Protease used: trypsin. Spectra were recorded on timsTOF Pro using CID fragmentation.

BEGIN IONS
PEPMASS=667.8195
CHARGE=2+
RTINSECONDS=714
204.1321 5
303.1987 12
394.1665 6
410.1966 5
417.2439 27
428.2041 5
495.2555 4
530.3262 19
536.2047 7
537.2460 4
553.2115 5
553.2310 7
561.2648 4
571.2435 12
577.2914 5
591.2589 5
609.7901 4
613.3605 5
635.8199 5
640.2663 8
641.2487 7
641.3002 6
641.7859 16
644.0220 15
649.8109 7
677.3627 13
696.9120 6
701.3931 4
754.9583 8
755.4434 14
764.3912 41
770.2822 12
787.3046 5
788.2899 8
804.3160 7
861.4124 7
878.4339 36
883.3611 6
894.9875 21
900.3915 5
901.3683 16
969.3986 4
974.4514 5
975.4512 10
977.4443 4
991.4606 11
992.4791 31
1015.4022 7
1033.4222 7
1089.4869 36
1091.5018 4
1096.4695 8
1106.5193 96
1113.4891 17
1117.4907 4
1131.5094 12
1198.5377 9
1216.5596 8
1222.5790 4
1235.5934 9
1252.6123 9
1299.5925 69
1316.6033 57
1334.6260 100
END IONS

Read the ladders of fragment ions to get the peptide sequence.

The precursor m/z of 667.8195 at charge 2+ translates to a neutral mass of 1333.624 Da.

y ions read from the C-terminal end; the starting point is water plus a proton (19.018):
y2 204.1321: +185.1143 = perhaps G + K (order unknown)
y3 303.1987: +99.0666 = V
y4 417.2439: +114.0452 = N
y5 530.3262: +113.0823 = L/I
y6 677.3627: +147.0365 = M(+15.99)
y7 764.3912: +87.0285 = S
y8 878.4339: +114.0427 = N
y9 992.4791: +114.0452 = N
y10 1106.5193: +114.0402 = N
From the last y ion up to MH+: 228.11 = perhaps D + L/I, or E + V, or M + P (order unknown)

We read the b series from the N-terminus, starting from a proton (1.007):
b? 571.2435: +570.2362 = a gap that this step does not resolve
b? 1131.5094: +560.2659 = a gap that this step does not resolve
MH+ - H2O - last b ion: 185.11 = perhaps G + K (order unknown)

That gives [228.11]NNNSM[Oxidation]LNV[185.1143]; these steps do not settle the rest. Read L as L or I.

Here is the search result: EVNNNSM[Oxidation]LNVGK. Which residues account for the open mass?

228.11 Da is EV, whose residues add up to 228.111.
185.1143 Da is GK, whose residues add up to 185.116.
Its calculated mass is 1333.630 Da, and the precursor gives 1333.624.

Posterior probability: 0.99
Fragment matches:
- 1334.6260: p
- 1106.5193: y10
- 764.3912: y7
- 1089.4869: y10-NH3
- 878.4339: y8
- 992.4791: y9
- 417.2439: y4
- 530.3262: y5
- 1113.4891: b10-H2O
- 901.3683: b8-NH3
- 677.3627: y6
- 303.1987: y3
- 571.2435: b5
- 1131.5094: b10
- 975.4512: y9-NH3
- 640.2663: b6-H2O
- 788.2899: b7-NH3
- 641.2487: b6-NH3
- 861.4124: y8-NH3
- 1015.4022: b9-NH3
- 553.2310: b5-H2O
- 900.3915: b8-H2O
- 635.8199: p-CH4SO++
- 613.3605: y6-CH4SO
- 204.1321: y2
- 787.3046: b7-H2O